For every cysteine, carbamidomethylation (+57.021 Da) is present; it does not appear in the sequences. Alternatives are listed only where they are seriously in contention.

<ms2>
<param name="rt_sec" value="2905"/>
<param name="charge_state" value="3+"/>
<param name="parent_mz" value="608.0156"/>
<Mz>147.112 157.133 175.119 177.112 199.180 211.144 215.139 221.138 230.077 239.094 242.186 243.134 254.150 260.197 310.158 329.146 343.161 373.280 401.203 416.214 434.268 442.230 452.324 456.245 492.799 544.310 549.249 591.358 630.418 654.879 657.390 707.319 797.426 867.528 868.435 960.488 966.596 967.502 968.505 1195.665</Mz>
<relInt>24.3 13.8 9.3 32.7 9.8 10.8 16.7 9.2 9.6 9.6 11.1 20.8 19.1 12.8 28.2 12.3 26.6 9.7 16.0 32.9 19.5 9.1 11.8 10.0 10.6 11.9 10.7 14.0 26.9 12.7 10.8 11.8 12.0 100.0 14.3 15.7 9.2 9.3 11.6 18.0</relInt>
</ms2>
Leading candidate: GTIEIINDVPILKPGDK (secure)
PTMs: none | Elemental formula: C82H140N20O26 | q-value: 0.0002 | Protein: Large ribosomal subunit protein uL10 (RpLP0, P19889) | Organism: Drosophila melanogaster | Residues the ladder does not order: G1-E4, N7-D8, P10-I11, P14-D16
Ions assigned:
m/z 147.11: y1
m/z 416.21: y4
m/z 544.31: y5
m/z 657.39: y6
m/z 867.53: y8
m/z 434.27: y8 2+
m/z 966.60: y9
m/z 1195.67: y11
m/z 654.88: y12 2+
m/z 401.20: b4
m/z 254.15: b3-H2O
m/z 211.14: PI internal
m/z 215.14: TI internal
m/z 230.08: ND internal
m/z 242.19: LK internal
m/z 243.13: IE internal
m/z 329.15: NDV internal
m/z 343.16: IND internal
m/z 442.23: INDV internal
m/z 452.32: PILK internal
m/z 456.25: IIND internal

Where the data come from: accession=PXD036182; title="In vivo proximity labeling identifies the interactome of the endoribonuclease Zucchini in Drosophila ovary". Taxonomy: Drosophila melanogaster. Experimental condition: material: ovary; extract: streptavidin-enriched biotinylated peptides. Proteins were cut into peptides with trypsin. For these measurements the instrument was Orbitrap Eclipse and fragmentation was done by HCD.